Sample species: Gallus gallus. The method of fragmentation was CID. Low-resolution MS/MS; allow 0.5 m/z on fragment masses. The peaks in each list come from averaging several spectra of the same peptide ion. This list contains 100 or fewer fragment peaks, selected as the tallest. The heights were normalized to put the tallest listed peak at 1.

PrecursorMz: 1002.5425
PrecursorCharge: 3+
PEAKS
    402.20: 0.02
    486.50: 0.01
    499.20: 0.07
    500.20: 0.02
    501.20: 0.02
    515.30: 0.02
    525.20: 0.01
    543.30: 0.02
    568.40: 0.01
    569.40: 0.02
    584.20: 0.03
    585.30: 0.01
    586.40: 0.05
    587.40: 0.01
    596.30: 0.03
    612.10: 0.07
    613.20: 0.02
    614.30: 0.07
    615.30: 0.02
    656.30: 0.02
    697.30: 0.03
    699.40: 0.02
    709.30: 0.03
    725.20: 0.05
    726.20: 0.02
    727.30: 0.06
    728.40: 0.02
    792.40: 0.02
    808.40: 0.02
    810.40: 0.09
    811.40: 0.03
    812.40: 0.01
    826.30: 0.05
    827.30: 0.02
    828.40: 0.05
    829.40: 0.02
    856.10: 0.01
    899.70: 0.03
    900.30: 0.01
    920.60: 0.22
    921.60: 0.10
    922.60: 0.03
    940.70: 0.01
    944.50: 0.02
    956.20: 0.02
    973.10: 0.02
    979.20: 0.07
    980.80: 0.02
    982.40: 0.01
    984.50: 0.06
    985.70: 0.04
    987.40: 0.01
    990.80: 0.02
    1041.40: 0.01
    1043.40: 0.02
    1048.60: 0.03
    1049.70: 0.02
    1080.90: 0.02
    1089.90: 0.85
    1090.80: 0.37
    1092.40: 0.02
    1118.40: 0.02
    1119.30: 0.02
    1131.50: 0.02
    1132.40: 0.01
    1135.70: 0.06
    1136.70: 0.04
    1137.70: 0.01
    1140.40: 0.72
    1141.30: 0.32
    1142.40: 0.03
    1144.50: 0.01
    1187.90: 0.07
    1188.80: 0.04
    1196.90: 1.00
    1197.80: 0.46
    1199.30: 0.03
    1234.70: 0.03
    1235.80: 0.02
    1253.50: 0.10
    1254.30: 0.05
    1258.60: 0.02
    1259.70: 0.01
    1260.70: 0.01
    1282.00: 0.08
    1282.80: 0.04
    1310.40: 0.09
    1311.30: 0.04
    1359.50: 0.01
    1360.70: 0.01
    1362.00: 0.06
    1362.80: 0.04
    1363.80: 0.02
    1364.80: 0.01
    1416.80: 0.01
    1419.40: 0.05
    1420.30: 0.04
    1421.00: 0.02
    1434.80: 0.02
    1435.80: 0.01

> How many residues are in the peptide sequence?
29 residues long.

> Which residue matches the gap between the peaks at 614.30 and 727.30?
Gap: 113.00 | Match: leucine or isoleucine (L/I) | Residue mass: 113.08

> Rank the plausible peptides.
APDCGGILTPLGLSYLAEVSKPHAEVVLR (0.99)

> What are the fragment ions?
b7-H2O (596.30); b7 (614.30); a8 (699.40); b8 (727.30); b8 iso1 (728.40); b9-H2O (810.40); b9-H2O iso1 (811.40); b9 (828.40); b9 iso1 (829.40); y16++ (899.70); y8 (920.60); y8 iso1 (921.60); y18++ (984.50); y9 (1048.60); y9 iso1 (1049.70); y20++ (1089.90); y10 (1135.70); y10 iso1 (1136.70); y21++ (1140.40); y22++ (1196.90); y11 (1234.70); y11 iso1 (1235.80); y23++ (1253.50); y24++ (1282.00); y25++ or b26++ (1310.40); y26++ (1362.00); y27++ (1419.40)

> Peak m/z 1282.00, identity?
That's y24++ at m/z 1282.00, in other words the last 24 residues (GILTPLGLSYLAEVSKPHAEVVLR), charge 2+.

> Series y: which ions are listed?
y8, y9, y10, y11, y16, y18, y20, y21, y22, y23, y24, y26 and y27.